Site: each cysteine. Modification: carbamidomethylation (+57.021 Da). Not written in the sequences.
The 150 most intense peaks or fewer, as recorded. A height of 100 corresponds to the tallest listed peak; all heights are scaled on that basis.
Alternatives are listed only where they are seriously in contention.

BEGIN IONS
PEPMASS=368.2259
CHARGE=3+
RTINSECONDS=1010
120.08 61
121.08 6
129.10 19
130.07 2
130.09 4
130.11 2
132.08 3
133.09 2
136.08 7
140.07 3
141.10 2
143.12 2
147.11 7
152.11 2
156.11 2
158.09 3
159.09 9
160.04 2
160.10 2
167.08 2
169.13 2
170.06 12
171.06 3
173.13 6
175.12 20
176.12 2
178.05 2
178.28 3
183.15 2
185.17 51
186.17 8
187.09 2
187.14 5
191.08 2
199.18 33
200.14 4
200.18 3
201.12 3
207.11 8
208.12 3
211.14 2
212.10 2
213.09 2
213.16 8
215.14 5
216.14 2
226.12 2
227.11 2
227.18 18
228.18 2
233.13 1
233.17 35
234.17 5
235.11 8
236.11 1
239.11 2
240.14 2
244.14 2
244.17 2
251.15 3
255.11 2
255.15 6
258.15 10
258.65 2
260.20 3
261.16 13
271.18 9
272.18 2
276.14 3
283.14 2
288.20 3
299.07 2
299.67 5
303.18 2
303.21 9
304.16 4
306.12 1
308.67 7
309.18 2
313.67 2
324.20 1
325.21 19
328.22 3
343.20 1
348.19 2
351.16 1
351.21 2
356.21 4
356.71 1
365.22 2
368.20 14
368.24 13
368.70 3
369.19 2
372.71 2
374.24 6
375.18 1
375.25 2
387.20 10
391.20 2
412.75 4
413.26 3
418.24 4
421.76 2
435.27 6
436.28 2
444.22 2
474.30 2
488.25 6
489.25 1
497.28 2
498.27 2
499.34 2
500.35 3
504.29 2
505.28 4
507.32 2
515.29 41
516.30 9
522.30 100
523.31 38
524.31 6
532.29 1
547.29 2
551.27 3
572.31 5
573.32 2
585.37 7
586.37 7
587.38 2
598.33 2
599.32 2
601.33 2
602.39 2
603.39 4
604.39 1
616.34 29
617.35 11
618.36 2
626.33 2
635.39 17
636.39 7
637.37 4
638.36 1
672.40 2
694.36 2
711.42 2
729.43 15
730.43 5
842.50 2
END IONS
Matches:
* FILLTPDRK	near certain
Elemental formula: C52H87N13O13
Calculated monoisotopic mass: 1101.6546 Da
Precursor mass error: +1.1 ppm
Share of listed intensity explained: 35%
Bond coverage: 7 of 8
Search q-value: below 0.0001
Protein match: CKLF-like MARVEL transmembrane domain-containing protein 2B (Cmtm2b, Q9DAC0)
Location: 164-172
Taxon: Mus musculus
Explained peaks: 120.08: immonium F, 121.08: immonium F+i, 129.10: y1-H2O, 130.09: y1-NH3, 130.11: y1-H2O+i, 147.11: y1, 152.11: y2^2, 233.17: a2, 234.17: a2+i, 258.15: y4^2, 258.65: y4^2+i, 261.16: b2, 299.67: y5-H2O^2, 303.21: y2, 308.67: y5^2, 309.18: y5^2+i, 328.22: internal LLT, 356.21: y6-H2O^2, 356.71: y6-H2O^2+i, 365.22: y6^2, 369.19: internal PDR, 374.24: b3, 375.25: b3+i, 412.75: y7-H2O^2, 413.26: y7-H2O^2+i, 418.24: y3, 421.76: y7^2, 497.28: y4-H2O, 498.27: y4-NH3, 515.29: y4, 516.30: y4+i, 598.33: y5-H2O, 599.32: y5-NH3, 616.34: y5, 617.35: y5+i, 618.36: y5+2i, 711.42: y6-H2O, 729.43: y6, 730.43: y6+i, 842.50: y7

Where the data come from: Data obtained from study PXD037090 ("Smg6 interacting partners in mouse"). Organism: Mus musculus. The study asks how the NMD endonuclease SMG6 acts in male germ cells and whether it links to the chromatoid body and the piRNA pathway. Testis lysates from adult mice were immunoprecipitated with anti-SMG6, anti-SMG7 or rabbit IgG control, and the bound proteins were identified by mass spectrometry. Conditions of this sample: material: chromatoid body from testis; genotype: control (Smg6 floxed, Ngn3-Cre negative); extract: DDX4 immunoprecipitation (chromatoid body isolation). enzyme=trypsin. The peptide ions were fragmented by HCD; the mass spectrometer was LTQ Orbitrap Elite.